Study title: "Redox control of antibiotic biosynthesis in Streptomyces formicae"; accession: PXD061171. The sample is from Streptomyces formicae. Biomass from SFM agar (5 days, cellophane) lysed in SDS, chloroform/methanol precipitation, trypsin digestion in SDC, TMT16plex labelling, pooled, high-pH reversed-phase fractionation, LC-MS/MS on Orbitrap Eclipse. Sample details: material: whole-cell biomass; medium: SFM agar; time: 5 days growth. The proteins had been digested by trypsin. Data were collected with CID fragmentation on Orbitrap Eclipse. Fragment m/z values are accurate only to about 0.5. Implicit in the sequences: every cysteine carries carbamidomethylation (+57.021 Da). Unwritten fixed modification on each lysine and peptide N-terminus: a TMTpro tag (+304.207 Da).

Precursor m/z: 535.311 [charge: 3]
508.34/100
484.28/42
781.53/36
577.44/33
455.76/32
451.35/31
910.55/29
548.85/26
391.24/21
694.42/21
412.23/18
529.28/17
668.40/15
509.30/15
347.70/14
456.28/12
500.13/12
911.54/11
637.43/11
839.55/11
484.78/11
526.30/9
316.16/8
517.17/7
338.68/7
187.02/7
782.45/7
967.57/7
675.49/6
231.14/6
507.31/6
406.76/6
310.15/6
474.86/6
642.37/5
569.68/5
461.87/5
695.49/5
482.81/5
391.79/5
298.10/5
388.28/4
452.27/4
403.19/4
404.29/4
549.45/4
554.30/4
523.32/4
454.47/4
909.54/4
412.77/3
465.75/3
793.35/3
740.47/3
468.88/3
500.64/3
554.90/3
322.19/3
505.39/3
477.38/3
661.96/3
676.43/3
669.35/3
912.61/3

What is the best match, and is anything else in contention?
VTYIEGEGK, 99%

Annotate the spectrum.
{"y1+": 451.35, "y2+": 508.34, "y3+": 637.43, "y4+": 694.42, "y4++": 347.70, "y5++": 412.23, "y6++": 468.88, "b2+": 505.39, "b3+": 668.40, "b4+": 781.53, "b4++": 391.24, "b5+": 910.55, "b5++": 455.76, "b6+": 967.57, "b6++": 484.28, "b7++": 548.85, "b8++": 577.44, "a2+": 477.38, "parent-H2O+++": 529.28, "y1+ iso1": 452.27, "y2+ iso1": 509.30, "b3+ iso1": 669.35, "y4+ iso1": 695.49, "b4+ iso1": 782.45, "b5+ iso1": 911.54}